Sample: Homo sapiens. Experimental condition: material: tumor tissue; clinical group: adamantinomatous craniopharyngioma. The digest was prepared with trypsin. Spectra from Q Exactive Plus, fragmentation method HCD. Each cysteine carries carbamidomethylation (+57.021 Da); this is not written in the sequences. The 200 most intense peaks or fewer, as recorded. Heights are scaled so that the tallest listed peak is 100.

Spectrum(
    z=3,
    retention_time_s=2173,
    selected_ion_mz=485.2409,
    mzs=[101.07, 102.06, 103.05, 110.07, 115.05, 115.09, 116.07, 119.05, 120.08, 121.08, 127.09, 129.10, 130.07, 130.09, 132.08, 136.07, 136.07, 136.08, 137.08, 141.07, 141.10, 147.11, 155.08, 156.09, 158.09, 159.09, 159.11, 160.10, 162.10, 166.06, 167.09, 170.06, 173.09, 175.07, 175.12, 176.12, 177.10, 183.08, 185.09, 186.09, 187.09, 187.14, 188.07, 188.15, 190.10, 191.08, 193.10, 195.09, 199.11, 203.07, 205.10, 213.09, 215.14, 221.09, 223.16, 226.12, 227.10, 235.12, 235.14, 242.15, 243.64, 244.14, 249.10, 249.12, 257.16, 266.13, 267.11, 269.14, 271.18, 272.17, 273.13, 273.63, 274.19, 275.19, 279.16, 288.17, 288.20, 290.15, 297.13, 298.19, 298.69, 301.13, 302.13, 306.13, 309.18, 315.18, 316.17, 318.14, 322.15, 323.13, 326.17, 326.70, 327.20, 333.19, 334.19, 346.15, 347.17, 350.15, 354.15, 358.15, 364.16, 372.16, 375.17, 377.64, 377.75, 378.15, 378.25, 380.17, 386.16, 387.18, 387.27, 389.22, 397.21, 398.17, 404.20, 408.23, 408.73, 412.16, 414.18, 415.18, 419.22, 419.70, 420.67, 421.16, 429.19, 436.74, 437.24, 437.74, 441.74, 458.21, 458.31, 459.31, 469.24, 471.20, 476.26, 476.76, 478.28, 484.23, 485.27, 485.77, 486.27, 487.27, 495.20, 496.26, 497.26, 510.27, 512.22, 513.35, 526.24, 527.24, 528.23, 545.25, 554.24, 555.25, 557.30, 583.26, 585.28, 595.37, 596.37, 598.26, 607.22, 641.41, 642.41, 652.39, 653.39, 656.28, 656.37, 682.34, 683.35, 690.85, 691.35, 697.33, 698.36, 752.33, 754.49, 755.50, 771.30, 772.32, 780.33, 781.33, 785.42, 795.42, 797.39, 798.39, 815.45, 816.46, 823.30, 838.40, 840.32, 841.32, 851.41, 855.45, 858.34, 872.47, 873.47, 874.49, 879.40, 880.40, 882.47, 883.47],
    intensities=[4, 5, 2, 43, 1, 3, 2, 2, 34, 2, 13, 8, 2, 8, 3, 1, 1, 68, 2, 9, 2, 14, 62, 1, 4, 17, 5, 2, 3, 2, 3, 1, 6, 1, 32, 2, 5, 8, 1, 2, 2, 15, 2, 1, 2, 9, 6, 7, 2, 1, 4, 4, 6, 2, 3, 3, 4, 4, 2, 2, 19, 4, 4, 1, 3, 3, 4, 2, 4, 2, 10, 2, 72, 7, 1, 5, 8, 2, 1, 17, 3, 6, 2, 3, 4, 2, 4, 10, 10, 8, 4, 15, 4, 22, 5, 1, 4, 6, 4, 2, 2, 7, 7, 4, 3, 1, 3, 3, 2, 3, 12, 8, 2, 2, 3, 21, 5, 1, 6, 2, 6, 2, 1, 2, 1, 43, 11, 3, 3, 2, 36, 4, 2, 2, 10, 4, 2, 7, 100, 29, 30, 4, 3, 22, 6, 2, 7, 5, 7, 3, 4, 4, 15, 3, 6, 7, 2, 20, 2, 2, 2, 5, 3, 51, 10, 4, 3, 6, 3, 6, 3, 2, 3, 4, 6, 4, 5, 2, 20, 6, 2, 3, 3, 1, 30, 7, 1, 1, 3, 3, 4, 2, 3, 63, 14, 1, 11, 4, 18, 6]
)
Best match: EAAYHPEVAPDVR
Probability correct: 99%
Alternatives: none in contention
Error: +0.8 ppm; Intensity explained: 25%; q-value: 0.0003; Protein match: Talin-1 (TLN1, Q9Y490); Organism: Homo sapiens; Measured neutral mass: 1452.701 Da
Peak identities:
175.12 → y(1)
274.19 → y(2)
389.22 → y(3)
243.64 → y(4)(2+)
557.30 → y(5)
279.16 → y(5)(2+)
656.37 → y(6)
785.42 → y(7)
882.47 → y(8)
441.74 → y(8)(2+)
510.27 → y(9)(2+)
158.09 → y(1)-NH3
257.16 → y(2)-NH3
469.24 → y(4)-NH3
183.08 → b(2)-H2O
554.24 → b(5)-H2O
780.33 → b(7)-H2O
879.40 → b(8)-H2O
102.06 → a(1)
173.09 → a(2)
326.17 → internal-PEV
346.15 → internal-HPE-H2O
364.16 → internal-HPE
372.16 → internal-AYH
397.21 → internal-PEVA
110.07 → H immonium
136.08 → Y immonium
137.08 → Y immonium M+1
176.12 → y(1) M+1
244.14 → y(4)(2+) M+1
275.19 → y(2) M+1
781.33 → b(7)-H2O M+1
880.40 → b(8)-H2O M+1
883.47 → y(8) M+1
Another precursor seems to contribute: FEHGGQDSVYWK, charge 3, m/z 484.89; its peaks: y(1) 147.11, y(2) 333.19, b(3) 414.18, b(4) 471.20, y(3) 496.26, b(6) 656.28, b(7) 771.30, y(6) 797.39, b(8) 858.34